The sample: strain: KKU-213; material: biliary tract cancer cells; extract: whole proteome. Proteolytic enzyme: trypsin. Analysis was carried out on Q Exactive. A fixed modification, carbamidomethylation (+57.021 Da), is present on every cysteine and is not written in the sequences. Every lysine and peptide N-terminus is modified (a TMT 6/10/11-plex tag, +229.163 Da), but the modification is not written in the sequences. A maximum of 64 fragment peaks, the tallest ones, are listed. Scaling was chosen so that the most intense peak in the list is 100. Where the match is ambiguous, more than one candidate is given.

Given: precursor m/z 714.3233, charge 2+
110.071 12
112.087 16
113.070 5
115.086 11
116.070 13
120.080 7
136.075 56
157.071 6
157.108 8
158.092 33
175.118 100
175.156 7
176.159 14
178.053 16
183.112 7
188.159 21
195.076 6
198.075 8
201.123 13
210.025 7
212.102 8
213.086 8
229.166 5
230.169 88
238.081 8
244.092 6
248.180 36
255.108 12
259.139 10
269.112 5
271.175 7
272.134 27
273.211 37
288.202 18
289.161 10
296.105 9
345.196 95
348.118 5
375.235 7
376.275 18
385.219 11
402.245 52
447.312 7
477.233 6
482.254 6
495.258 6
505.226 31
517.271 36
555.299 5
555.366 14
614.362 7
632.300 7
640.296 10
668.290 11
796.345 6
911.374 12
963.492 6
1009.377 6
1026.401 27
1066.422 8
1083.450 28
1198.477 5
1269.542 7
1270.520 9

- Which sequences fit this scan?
  N[Deamidated]CYQDDINR - 0.99

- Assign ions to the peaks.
  y1 at 175.12; b1 at 345.20; intact tag at 230.17; immonium Y at 136.08; y3 at 402.25; y4 at 517.27; y1-NH3 at 158.09; b2 at 505.23; y8 at 1083.45; y2-NH3 at 272.13; b6 at 1026.40; immonium R-NH3 at 112.09; b5 at 911.37; b3 at 668.29; y3-NH3 at 385.22; y2 at 289.16; a3 at 640.30; y4²⁺ at 259.14; y1-H2O at 157.11; y8-NH3 at 1066.42; y5 at 632.30; a2 at 477.23; b4 at 796.35; internal QD at 244.09; b6-NH3 at 1009.38

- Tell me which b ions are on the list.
  b1, b2, b3, b4, b5 and b6.